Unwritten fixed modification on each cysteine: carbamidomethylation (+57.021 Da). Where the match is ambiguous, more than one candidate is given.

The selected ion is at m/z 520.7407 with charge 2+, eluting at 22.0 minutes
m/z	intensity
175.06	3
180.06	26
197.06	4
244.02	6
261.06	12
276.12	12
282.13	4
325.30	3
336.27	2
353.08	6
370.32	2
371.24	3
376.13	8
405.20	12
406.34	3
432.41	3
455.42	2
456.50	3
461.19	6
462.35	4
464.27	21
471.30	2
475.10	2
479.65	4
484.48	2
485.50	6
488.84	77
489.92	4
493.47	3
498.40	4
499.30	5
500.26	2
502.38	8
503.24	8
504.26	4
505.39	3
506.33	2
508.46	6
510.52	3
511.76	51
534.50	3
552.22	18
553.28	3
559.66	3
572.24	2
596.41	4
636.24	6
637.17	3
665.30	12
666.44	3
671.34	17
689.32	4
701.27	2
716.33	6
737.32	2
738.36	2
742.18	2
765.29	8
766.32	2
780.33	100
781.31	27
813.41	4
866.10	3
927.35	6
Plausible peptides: {"LM(ox)DLM(ox)ETR": "confident, 99%"}
PTMs: oxidation on M2 and oxidation on M5; Calculated monoisotopic mass: 1039.4678 Da; Matched intensity: 55%; Bonds covered: 7 of 7; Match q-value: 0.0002; Protein: DNA translocase FtsK (ftsK, P9WNA3); Residues: 790-797; Organism: Mycobacterium tuberculosis; Observed mass: 1039.467 Da; Order not fixed by the main ion series: none
Fragment annotation: 780.33 -> y6 | 511.76 -> p-H2O²⁺ | 781.31 -> y6 isotope | 464.27 -> y7²⁺ | 552.22 -> y4 | 276.12 -> y2 | 405.20 -> y3 | 261.06 -> b2 | 665.30 -> y5 | 376.13 -> b3 | 765.29 -> b6 | 461.19 -> a4 | 636.24 -> b5 | 927.35 -> y7 | 175.06 -> y1 | 553.28 -> y4 isotope | 666.44 -> y5 isotope | 406.34 -> y3 isotope | 637.17 -> b5 isotope | 766.32 -> b6 isotope | 737.32 -> a6

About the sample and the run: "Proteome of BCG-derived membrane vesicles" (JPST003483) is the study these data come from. This one is from Mycobacterium tuberculosis variant bovis BCG. The sample: strain: BCG; material: membrane vesicles; extract: SDS-PAGE in-gel tryptic digest. The sample was digested using trypsin. MS used: LTQ Orbitrap Velos Pro. Low-resolution MS/MS; allow 0.5 m/z on fragment masses.